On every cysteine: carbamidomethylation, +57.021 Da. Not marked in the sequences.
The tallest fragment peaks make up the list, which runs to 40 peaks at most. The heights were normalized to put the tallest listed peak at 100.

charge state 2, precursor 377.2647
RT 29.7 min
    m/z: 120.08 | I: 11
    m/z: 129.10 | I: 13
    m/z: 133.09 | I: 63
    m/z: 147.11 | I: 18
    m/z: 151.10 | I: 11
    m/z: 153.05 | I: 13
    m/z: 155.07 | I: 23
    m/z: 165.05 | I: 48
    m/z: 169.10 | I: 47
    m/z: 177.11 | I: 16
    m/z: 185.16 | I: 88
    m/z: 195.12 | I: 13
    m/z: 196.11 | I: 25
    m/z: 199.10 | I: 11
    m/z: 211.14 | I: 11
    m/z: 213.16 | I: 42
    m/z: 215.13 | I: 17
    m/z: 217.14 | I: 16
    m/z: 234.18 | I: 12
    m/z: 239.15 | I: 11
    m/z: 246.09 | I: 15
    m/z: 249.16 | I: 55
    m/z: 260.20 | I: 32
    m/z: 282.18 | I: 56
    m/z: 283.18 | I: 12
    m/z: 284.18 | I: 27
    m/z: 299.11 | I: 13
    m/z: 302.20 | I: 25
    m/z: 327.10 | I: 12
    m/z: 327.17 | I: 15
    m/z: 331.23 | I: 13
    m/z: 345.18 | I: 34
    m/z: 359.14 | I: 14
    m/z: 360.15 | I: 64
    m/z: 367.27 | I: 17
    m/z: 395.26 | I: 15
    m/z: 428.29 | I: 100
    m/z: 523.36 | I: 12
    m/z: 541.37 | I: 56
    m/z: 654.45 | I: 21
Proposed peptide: VLLPAIK
Probability: 99%
Runners-up: n/a
Modified residues: none
Error: -1.5 ppm
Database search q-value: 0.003
Order not shown by the fragments: none
Matched peaks:
m/z 147.11: y1+ +K
m/z 260.20: y2+ +I
m/z 331.23: y3+ +A
m/z 428.29: y4+ +P
m/z 541.37: y5+ +L
m/z 654.45: y6+ +L
m/z 213.16: b2+ +VL
m/z 129.10: y1-H2O+
m/z 185.16: a2+
m/z 282.18: LPA internal
m/z 395.26: LLPA internal

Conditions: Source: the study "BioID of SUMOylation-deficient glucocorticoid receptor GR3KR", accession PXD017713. The biological source of the sample is Homo sapiens. Conditions of this sample: strain: Flp-In 293 T-REx; material: cells; genotype: BirA*-GR3KR SUMOylation-deficient glucocorticoid receptor (K277,293,703R), tetracycline-inducible; treatment: dexamethasone; time: 6 h; extract: Strep-Tactin biotin pull-down. The enzyme used for digestion was trypsin. Note that the data were acquired on LTQ Orbitrap Elite with HCD fragmentation.